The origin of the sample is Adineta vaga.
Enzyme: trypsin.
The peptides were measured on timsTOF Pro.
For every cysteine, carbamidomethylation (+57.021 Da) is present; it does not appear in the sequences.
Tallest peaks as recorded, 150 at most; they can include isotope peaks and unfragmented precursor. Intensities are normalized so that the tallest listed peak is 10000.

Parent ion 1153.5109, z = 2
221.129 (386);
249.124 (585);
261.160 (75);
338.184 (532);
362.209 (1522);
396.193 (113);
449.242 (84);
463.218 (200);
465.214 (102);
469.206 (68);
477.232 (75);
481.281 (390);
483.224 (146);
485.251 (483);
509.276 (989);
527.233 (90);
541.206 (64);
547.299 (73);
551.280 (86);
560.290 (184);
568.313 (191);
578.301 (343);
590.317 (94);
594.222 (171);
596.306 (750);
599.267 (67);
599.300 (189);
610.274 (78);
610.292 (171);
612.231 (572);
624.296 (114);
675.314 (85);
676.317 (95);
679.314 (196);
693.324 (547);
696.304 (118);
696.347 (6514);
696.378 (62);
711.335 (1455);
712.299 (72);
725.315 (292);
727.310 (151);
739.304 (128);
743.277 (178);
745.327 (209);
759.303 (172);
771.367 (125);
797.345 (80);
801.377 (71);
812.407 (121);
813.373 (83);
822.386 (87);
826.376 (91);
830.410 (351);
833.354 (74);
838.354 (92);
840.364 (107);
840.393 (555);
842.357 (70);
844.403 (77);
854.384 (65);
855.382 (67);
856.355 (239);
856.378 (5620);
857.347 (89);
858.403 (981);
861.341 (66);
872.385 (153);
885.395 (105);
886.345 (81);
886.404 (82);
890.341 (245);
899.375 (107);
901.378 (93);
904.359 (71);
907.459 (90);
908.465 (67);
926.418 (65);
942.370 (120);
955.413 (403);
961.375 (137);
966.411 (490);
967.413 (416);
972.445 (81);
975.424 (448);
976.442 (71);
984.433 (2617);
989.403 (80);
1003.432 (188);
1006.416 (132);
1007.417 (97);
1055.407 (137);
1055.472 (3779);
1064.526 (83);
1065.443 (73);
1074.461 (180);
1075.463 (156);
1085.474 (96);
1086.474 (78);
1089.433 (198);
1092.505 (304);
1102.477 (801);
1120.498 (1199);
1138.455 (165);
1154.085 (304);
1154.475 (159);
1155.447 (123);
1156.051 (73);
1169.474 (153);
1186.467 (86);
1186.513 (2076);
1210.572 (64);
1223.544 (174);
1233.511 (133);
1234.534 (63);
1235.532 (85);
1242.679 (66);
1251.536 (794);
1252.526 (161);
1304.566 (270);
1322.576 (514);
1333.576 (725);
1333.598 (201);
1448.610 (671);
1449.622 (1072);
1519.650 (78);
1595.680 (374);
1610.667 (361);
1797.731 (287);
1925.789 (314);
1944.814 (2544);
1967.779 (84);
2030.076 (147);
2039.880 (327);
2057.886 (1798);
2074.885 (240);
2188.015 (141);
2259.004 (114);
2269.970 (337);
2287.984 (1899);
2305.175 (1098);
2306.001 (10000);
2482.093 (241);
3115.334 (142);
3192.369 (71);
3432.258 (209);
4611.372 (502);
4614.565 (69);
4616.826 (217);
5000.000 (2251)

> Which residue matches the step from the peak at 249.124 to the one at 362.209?
The residue matching the gap of 113.085 is leucine or isoleucine (L/I), residue mass 113.084.

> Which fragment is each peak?
338.184: y(2) +YR | 485.251: y(3) +F | 599.300: y(4) +N | 696.347: y(5) +P | 856.378: y(6) +C | 984.433: y(7) +Q | 1055.472: y(8) +A | 1186.513: y(9) +M | 1333.576: y(10) +F | 1448.610: y(11) +D | 1595.680: y(12) +F | 1797.731: y(14) +SD | 899.375: y(14) 2+ | 1944.814: y(15) +F | 2057.886: y(16) +I | 249.124: b(2) +TF | 362.209: b(3) +I | 509.276: b(4) +F | 596.306: b(5) +S | 711.335: b(6) +D | 858.403: b(7) +F | 1120.498: b(9) +DF | 1251.536: b(10) +M | 1322.576: b(11) +A | 1610.667: b(13) +QC | 679.314: y(5)-NH3 | 2039.880: y(16)-H2O | 578.301: b(5)-H2O | 693.324: b(6)-H2O | 840.393: b(7)-H2O | 955.413: b(8)-H2O | 1304.566: b(11)-H2O | 221.129: a(2) | 481.281: a(4) | 568.313: a(5) | 830.410: a(7) | 1092.505: a(9) | 1223.544: a(10) | 2306.001: precursor | 261.160: FI internal | 463.218: IFSD internal | 1449.622: y(11) iso1

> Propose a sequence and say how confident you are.
1. TFIFSDFDFMAQCPNFYR - 99%

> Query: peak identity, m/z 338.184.
At m/z 338.184 the ion is y(2), which denotes the last 2 residues (YR), charge 1+.

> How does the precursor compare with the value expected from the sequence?
Calculation gives m/z 1153.5059, hence an error of +4.3 ppm.

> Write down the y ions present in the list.
y2, y3, y4, y5, y6, y7, y8, y9, y10, y11, y12, y14, y15 and y16.

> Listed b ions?
b2, b3, b4, b5, b6, b7, b9, b10, b11 and b13.